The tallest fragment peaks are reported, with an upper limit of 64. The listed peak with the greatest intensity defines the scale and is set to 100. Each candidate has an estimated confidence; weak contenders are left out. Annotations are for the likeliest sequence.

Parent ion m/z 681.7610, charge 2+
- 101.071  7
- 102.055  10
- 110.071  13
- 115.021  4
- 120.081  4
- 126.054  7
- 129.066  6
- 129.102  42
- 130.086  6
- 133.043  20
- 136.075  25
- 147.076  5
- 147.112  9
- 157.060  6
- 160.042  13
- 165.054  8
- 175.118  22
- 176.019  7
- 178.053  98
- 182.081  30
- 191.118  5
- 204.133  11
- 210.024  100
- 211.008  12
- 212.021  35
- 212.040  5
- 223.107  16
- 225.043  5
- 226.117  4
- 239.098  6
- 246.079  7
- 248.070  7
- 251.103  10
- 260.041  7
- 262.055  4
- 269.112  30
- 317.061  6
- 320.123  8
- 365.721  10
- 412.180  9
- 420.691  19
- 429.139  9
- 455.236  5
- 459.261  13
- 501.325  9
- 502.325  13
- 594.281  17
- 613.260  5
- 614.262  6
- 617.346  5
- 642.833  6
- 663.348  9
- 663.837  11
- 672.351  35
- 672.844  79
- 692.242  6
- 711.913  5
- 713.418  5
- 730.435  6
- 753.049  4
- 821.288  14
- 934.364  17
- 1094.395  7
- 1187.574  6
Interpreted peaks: 101.071 imm Q, 102.055 imm E, 133.043 imm C(cam), 136.075 imm Y, 182.081 y1, 251.103 y2-H2O, 269.112 y2, 429.139 y3, 692.242 b5, 821.288 b6, 934.364 b7, 1094.395 b8
Ranking:
1. KC[Carbamidomethyl]QC[Carbamidomethyl]DELC[Carbamidomethyl]SY (99%)
PTMs: carbamidomethylation on C2, carbamidomethylation on C4 and carbamidomethylation on C8; Molecular formula: C53H83N15O21S3; Monoisotopic mass: 1361.5050 Da; Error: +1.8 ppm; Bond coverage: 5 of 9; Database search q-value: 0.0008; Protein: Vitronectin (VTN, P04004); Protein's organism: Homo sapiens

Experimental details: The study's record names Homo sapiens and Mus musculus. Enzyme used for proteolysis: trypsin. The instrument used was Q Exactive.